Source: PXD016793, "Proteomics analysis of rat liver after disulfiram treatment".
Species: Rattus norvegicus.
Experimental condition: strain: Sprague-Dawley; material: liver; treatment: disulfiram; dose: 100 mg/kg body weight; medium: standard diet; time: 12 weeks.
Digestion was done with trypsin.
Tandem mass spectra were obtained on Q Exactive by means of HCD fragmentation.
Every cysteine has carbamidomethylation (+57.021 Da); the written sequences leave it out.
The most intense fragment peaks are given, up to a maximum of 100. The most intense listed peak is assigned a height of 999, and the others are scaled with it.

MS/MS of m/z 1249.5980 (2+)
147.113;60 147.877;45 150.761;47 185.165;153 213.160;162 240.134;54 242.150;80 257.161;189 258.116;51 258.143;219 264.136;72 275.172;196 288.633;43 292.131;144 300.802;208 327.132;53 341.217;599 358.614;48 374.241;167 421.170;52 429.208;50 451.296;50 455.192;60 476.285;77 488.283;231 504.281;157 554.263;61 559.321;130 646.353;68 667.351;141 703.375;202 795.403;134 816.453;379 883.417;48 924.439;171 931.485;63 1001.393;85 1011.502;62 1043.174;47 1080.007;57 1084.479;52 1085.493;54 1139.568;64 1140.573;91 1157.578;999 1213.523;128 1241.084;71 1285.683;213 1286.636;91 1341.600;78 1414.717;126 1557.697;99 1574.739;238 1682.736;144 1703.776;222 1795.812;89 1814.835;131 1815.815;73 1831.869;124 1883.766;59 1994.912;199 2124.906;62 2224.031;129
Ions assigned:
* 147.113 = y1
* 275.172 = y2
* 374.241 = y3
* 488.283 = y4
* 559.321 = y5
* 646.353 = y6
* 703.375 = y7
* 816.453 = y8
* 931.485 = y9
* 1157.578 = y11
* 1285.683 = y12
* 1414.717 = y13
* 1574.739 = y14
* 1703.776 = y15
* 1831.869 = y16
* 1994.912 = y17
* 213.160 = b2
* 341.217 = b3
* 504.281 = b4
* 667.351 = b5
* 795.403 = b6
* 924.439 = b7
* 1084.479 = b8
* 1213.523 = b9
* 1341.600 = b10
* 1682.736 = b13
* 1795.812 = b14
* 2224.031 = b19
* 257.161 = y2-H2O
* 258.143 = y2-NH3
* 1139.568 = y11-H2O
* 1814.835 = y16-NH3
* 185.165 = a2
* 476.285 = a4
* 1241.084 = parent-NH3++
* 242.150 = internal LQ
* 264.136 = internal QY-CO
* 292.131 = internal QY
* 327.132 = internal YY
* 421.170 = internal YQE
* 455.192 = internal QYY
Likeliest peptide: VLQYYQECEKPEDLGSANVQK
Certainty: firm
Modified residues: only the fixed ones
Calculated monoisotopic mass: 2497.1795 Da
Precursor error: +0.8 ppm
Matched intensity: 82%
Bonds covered: 18 of 20
Observed mass: 2497.181 Da
Residues the ladder does not order: V1-L2, P11-E12